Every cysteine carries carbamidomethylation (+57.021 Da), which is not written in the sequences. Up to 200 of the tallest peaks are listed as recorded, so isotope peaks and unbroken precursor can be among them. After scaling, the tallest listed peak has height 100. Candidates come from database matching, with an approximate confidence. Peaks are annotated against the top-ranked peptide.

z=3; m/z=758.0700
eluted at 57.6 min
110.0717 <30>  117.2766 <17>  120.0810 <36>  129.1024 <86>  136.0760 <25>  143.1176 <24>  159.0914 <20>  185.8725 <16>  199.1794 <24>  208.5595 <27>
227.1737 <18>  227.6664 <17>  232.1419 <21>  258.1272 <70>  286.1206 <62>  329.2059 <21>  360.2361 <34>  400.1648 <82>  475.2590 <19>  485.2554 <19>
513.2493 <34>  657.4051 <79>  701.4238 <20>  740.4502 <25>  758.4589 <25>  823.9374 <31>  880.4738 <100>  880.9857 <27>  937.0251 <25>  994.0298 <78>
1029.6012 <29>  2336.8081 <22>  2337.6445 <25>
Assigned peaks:
360.2361 y3 +GRK
475.2590 y4 +D
701.4238 y6 +LL
1029.6012 y10
823.9374 y16 2+
880.4738 y17 2+ +I
937.0251 y18 2+ +L
994.0298 y19 2+ +N
286.1206 b2 +[Delta:H(2)C(2)]-VC
400.1648 b3 +N
513.2493 b4 +L
129.1024 y1-H2O
258.1272 a2
485.2554 a4
199.1794 internal LI-CO
227.1737 internal LI
Peptide: [Delta:H(2)C(2)]-VCNLIDSGTKEGASILLDGRK
Match confidence: weak, 40%
Neutral mass: 2271.188 Da

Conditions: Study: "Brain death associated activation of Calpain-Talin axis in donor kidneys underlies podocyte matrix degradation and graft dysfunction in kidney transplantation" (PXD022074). The sample comes from Homo sapiens. Sample details: run type: fraction series; material: kidney cortex biopsy, pooled; fraction: gel slice 13. Enzymatic digestion was performed using trypsin. The spectra were recorded on Q Exactive HF.